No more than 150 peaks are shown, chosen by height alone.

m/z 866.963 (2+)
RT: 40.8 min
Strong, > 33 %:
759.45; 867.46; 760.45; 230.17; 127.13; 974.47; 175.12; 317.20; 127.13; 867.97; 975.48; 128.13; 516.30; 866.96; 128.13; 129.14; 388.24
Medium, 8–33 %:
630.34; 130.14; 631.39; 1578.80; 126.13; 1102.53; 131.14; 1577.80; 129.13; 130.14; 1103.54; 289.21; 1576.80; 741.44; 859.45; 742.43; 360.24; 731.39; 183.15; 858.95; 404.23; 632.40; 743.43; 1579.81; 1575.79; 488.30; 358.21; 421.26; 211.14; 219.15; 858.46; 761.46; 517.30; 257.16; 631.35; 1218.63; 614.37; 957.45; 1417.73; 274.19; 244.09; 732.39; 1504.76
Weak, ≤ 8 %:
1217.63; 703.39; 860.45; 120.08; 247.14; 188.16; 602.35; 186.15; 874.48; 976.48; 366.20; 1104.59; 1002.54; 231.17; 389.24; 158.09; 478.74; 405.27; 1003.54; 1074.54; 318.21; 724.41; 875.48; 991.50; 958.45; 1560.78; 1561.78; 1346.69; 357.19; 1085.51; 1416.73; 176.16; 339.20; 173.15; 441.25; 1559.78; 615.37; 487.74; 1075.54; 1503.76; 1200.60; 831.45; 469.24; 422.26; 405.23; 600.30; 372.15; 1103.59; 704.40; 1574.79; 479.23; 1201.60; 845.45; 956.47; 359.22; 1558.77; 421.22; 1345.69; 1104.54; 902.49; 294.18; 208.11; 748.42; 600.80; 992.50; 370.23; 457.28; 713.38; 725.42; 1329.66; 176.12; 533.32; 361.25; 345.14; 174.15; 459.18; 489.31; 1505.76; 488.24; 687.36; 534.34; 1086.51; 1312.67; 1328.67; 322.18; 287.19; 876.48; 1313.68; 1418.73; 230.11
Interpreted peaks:
175.12: y1
274.19: y2
421.26: y3
534.34: y4
631.39: y5
759.45: y6
874.48: y7
1002.54: y8
1103.59: y9
1217.63: y10
1345.69: y11
1416.73: y12
317.20: b1
388.24: b2
516.30: b3
630.34: b4
731.39: b5
859.45: b6
974.47: b7
1102.53: b8
1312.67: b10
158.09: y1-NH3
257.16: y2-NH3
404.23: y3-NH3
614.37: y5-NH3
742.43: y6-NH3
1200.60: y10-NH3
1328.67: y11-NH3
370.23: b2-H2O
713.38: b5-H2O
956.47: b7-H2O
957.45: b7-NH3
1085.51: b8-NH3
289.21: a1
360.24: a2
488.30: a3
602.35: a4
703.39: a5
831.45: a6
1074.54: a8
858.46: precursor-NH3²⁺
866.96: precursor²⁺
183.15: internal PI-CO
211.14: internal PI
219.15: internal FV-CO
230.11: internal TQ
244.09: internal QD
247.14: internal FV
339.20: internal QPI
345.14: internal TQD
358.21: internal PIF
372.15: internal QDQ
457.28: internal PIFV
459.18: internal NTQD
120.08: Imm-F
230.17: intact tag
126.13: reporter
127.13: reporter
127.13: reporter
128.13: reporter
128.13: reporter
129.13: reporter
129.14: reporter
130.14: reporter
130.14: reporter
131.14: reporter
176.12: y1 M+1
231.17: intact tag M+1
318.21: b1 M+1
359.22: internal PIF M+1
361.25: a2 M+1
389.24: b2 M+1
405.23: y3-NH3 M+1
422.26: y3 M+1
489.31: a3 M+1
517.30: b3 M+1
615.37: y5-NH3 M+1
631.35: b4 M+1
632.40: y5 M+1
704.40: a5 M+1
732.39: b5 M+1
743.43: y6-NH3 M+1
760.45: y6 M+1
761.46: y6 M+2
858.95: precursor-NH3²⁺ M+1
860.45: b6 M+1
875.48: y7 M+1
958.45: b7-NH3 M+1
975.48: b7 M+1
976.48: b7 M+2
1003.54: y8 M+1
1075.54: a8 M+1
1086.51: b8-NH3 M+1
1103.54: b8 M+1
1104.54: b8 M+2
1201.60: y10-NH3 M+1
1218.63: y10 M+1
1313.68: b10 M+1
1329.66: y11-NH3 M+1
1346.69: y11 M+1
Peptide call: (+229.16)-SAQNTQDQPIFVR, near certain
Mods: a TMT 6/10/11-plex tag on the N-terminus | Molecular formula: C72[13C]4H122N21[15N]O24 | Bond coverage: 12 of 12 | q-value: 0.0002 | Protein match: RE74917p (tobi, Q9VBR6) | Position in protein: 450-462 | Precursor neutral mass: 1731.911 Da | Stretches of unproven order: none

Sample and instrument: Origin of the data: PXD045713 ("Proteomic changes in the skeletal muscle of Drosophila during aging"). Species of origin: Drosophila melanogaster. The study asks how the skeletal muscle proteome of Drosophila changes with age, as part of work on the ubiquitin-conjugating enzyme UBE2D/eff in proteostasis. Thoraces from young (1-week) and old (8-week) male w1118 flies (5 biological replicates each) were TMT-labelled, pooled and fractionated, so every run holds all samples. Recorded for this sample: run type: fraction series; strain: w1118; material: thorax (skeletal muscle), male; mixed conditions: age 1 week and 8 weeks; fraction: 11. The sample was digested using trypsin. Mass spectrometer Orbitrap Fusion, fragmentation HCD.